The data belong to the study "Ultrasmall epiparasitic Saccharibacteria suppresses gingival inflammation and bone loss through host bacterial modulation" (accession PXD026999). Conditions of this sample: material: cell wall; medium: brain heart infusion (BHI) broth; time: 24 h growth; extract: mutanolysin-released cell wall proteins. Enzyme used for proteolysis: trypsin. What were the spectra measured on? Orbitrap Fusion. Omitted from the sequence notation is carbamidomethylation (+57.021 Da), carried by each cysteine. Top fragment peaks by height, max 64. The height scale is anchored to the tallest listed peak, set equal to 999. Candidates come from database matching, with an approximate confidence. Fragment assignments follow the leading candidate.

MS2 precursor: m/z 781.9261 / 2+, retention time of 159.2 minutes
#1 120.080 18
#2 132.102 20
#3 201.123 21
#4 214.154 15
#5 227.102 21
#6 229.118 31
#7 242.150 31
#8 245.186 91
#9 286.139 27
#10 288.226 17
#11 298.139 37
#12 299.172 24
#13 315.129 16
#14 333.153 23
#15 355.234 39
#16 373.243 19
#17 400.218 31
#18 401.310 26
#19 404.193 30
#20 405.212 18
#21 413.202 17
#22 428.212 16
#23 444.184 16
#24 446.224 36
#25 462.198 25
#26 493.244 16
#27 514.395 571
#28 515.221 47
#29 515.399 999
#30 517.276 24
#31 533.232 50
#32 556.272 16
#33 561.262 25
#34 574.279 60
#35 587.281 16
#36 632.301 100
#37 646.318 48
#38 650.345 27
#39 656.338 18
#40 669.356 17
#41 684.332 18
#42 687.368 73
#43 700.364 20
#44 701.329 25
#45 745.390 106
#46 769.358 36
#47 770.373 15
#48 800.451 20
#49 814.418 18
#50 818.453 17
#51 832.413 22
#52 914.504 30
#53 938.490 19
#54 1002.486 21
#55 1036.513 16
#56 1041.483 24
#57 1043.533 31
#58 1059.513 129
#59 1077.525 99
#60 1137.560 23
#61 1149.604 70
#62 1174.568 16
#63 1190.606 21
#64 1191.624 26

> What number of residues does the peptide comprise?
It has 15 residues.

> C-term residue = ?
L/I (leucine or isoleucine).

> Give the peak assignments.
132.102 is y_1 | 245.186 is y_2 | 373.243 is y_3 | 818.453 is y_8 | 229.118 is b_2 | 286.139 is b_3 | 561.262 is b_5 | 632.301 is b_6 | 745.390 is b_7 | 832.413 is b_8 | 1077.525 is b_11 | 1190.606 is b_12 | 355.234 is y_3-H2O | 800.451 is y_8-H2O | 914.504 is y_9-NH3 | 814.418 is b_8-H2O | 1002.486 is b_10-H2O | 1059.513 is b_11-H2O | 201.123 is a_2 | 299.172 is int GLQ | 333.153 is int GFQ | 400.218 is int QAIS | 404.193 is int GFQA | 462.198 is int EGFQ | 120.080 is imm F

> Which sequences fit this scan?
VEGFQAISSTGLQLL (prob. 99%)

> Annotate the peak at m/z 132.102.
The peak at m/z 132.102 belongs to y_1, i.e. the last residue (L), charge 1+.

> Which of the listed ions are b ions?
b2, b3, b5, b6, b7, b8, b11 and b12.

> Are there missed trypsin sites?
Zero missed sites.